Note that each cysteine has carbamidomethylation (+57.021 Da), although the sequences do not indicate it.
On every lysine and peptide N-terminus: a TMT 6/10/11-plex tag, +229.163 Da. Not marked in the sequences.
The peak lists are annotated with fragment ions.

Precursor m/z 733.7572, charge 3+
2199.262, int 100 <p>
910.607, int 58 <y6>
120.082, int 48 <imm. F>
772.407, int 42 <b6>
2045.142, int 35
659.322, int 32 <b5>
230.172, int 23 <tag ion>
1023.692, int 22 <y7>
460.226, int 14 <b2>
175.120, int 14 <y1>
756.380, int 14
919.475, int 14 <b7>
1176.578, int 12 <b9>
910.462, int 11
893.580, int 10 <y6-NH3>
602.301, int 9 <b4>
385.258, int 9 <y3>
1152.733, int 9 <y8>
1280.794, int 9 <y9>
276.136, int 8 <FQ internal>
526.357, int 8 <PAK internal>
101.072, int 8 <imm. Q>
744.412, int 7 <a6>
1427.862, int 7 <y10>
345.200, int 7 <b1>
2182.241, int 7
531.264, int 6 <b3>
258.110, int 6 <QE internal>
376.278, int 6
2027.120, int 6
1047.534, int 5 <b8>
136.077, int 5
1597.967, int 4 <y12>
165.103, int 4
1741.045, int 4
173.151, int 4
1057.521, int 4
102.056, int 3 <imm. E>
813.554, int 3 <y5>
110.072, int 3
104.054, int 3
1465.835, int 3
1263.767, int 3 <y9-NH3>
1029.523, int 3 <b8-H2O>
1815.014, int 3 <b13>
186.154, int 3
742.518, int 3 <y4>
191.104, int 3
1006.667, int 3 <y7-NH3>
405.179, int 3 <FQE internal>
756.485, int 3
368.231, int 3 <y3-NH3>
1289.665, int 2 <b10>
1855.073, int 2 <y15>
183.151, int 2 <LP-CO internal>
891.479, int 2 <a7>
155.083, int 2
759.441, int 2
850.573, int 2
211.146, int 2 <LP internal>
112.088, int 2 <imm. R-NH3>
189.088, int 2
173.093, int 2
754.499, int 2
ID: DDAAGLFQELPAKPLR
Confidence in the match: 0.99
PTMs: only the fixed ones; Elemental formula: C94[13C]8H165N23[15N]2O28; Monoisotopic mass: 2198.2465 Da; Precursor error: +1.5 ppm; Explained intensity: 81%; Source protein: Phosphoribosylformylglycinamidine synthase (purL, Q0KBH8); Location: 153-168; Protein's organism: Cupriavidus necator; Measured neutral mass: 2198.250 Da; Residues whose order the peaks leave open: P14-L15

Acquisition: The sample comes from Cupriavidus necator H16. Experimental condition: strain: H16; material: cells. Protease for the digest: trypsin. MS/MS acquired on Q Exactive. Where isotope peaks gave a fragment's charge, it was converted to its singly charged m/z.